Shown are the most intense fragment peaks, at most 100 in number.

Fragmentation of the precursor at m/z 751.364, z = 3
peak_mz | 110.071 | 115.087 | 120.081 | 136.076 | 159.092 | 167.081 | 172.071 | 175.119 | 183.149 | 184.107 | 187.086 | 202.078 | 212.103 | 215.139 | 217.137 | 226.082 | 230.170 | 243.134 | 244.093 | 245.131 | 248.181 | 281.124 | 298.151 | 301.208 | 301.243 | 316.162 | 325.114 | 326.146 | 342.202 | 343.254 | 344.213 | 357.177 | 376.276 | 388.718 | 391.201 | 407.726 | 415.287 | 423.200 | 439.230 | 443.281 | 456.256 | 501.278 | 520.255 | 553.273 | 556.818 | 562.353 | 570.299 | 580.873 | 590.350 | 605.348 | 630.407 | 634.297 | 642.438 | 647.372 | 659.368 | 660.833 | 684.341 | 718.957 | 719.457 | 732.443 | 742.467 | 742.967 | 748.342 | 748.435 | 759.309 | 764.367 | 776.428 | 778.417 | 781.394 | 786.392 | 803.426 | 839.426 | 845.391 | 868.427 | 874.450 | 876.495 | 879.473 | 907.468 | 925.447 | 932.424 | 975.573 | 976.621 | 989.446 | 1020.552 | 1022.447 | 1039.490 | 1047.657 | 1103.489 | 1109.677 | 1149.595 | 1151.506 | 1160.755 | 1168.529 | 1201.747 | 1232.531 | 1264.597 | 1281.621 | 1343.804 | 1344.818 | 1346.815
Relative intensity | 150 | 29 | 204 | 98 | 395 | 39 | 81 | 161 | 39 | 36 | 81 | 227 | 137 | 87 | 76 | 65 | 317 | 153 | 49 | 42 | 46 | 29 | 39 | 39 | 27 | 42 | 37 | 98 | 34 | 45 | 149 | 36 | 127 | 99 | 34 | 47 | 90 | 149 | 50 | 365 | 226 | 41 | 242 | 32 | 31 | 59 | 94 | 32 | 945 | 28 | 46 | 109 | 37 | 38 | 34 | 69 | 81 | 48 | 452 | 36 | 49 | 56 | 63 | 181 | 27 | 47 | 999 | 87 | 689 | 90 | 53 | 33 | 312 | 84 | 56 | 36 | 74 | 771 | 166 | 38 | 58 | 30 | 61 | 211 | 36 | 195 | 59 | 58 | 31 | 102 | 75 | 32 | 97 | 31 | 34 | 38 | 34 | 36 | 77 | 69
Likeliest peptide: (+229.16)-NVFWMLENGSPNNPTM(+15.99)R
ID confidence: 99%
Elemental formula: C95[13C]4H151N26[15N]O29S2; Calculated mass: 2251.0717 Da; Matched intensity: 71%; Backbone bonds with an ion: 15 of 16; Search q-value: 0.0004
Peak identities:
  120.081 imm(F)
  159.092 imm(W)
  172.071 internal NG
  175.119 y1
  212.103 y3^2
  215.139 internal LE-CO
  217.137 internal ML-CO
  226.082 internal EN-H2O
  230.170 whole tag
  243.134 internal LE
  244.093 internal EN
  245.131 internal ML
  326.146 internal PNN
  344.213 b1
  357.177 internal LEN
  415.287 a2
  423.200 y3
  443.281 b2
  456.256 y4-CH4SO
  520.255 y4
  562.353 a3
  570.299 y5-CH4SO
  590.350 b3
  634.297 y5
  684.341 y6-CH4SO
  748.342 y6
  748.435 a4
  776.428 b4
  781.394 y7-CH4SO
  845.391 y7
  868.427 y8-CH4SO
  879.473 a5
  907.468 b5
  925.447 y9-CH4SO
  932.424 y8
  989.446 y9
  1020.552 b6
  1039.490 y10-CH4SO
  1103.489 y10
  1149.595 b7
  1168.529 y11-CH4SO
  1232.531 y11
  1281.621 y12-CH4SO

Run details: The sample originates from Chryseobacterium sp. P567. Sample conditions: strain: WX1; material: cells; time: 24 h; medium: doxycycline degradation medium. The proteins underwent trypsin digestion. Run on Orbitrap Exploris 480, fragmented with HCD.